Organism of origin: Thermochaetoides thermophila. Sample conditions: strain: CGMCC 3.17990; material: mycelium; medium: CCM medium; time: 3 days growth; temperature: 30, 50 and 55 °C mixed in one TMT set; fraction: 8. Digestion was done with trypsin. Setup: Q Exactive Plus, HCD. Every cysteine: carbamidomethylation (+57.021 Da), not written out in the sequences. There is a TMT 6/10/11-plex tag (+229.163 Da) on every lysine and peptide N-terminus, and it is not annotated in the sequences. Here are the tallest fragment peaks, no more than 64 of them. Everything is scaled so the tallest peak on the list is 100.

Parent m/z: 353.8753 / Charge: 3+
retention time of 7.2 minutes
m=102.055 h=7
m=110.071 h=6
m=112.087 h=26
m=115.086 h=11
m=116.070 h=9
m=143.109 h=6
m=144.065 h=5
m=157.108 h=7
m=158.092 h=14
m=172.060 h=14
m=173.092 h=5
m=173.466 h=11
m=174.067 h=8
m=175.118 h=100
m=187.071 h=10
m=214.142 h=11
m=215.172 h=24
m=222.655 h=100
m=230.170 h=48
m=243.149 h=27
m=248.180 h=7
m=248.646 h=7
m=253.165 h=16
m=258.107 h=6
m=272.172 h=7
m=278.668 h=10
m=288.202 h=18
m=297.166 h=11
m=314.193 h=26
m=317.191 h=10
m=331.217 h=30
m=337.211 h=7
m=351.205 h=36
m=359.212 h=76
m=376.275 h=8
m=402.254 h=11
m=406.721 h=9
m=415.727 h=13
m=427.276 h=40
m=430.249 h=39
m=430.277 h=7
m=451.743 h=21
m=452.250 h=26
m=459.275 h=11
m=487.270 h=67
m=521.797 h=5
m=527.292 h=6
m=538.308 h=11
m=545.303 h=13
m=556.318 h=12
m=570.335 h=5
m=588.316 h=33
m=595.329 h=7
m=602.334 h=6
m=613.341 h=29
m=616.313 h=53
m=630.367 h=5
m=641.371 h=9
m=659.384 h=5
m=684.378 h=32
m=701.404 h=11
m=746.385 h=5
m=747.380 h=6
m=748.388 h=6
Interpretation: EAGELRR, probability 99%
Modified residues: only the fixed ones
Theoretical neutral mass: 1058.6035 Da
Error: +0.5 ppm
Taxon: Chaetomium thermophilum
Observed mass: 1058.604 Da
Stretches of unproven order: none
Peak annotations:
* 102.055 = imm(E)
* 112.087 = imm(R-NH3)
* 157.108 = y1-H2O
* 158.092 = y1-NH3
* 175.118 = y1
* 187.071 = int(GE)
* 214.142 = y3-NH3++
* 222.655 = y3++
* 230.170 = tag ion
* 258.107 = int(AGE)
* 314.193 = y2-NH3
* 331.217 = y2
* 351.205 = y6++
* 359.212 = b1
* 402.254 = a2
* 427.276 = y3-NH3
* 430.249 = b2
* 459.275 = a3
* 487.270 = b3
* 556.318 = y4-NH3
* 588.316 = a4
* 613.341 = y5-NH3
* 616.313 = b4
* 630.367 = y5
* 684.378 = y6-NH3
* 701.404 = y6